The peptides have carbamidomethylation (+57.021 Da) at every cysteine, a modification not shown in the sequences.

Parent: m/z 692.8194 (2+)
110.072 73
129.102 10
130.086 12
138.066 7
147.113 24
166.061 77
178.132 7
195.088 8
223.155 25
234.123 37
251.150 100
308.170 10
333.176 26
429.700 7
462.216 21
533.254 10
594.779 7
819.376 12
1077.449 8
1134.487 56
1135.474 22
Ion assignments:
147.11: y1 +K
333.18: y3 +GE
462.22: y4 +E
533.25: y5 +A
819.38: y9
1077.45: y11 +EE
1134.49: y12 +G
251.15: b2 +IH
308.17: b3 +G
129.10: y1-H2O
130.09: y1-NH3
223.16: a2
195.09: HG internal
110.07: H immonium
Plausible peptides:
1) IHGEEGGATAEGEK, secure, 99%
Modifications: none
Calculated mass: 1383.6266 Da
Intensity explained: 71%
Bonds covered: 7 of 13
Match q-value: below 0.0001
Precursor neutral mass: 1383.624 Da
Residues the ladder does not order: I1-H2, G6-T9, G12-E13

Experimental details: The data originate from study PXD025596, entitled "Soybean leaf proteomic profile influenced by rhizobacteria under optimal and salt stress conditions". Organism(s): Glycine max. Conditions of this sample: material: leaf; setting: growth chamber, vermiculite; time: 28 days after planting. Protease used: trypsin. For these measurements the instrument was Q Exactive HF.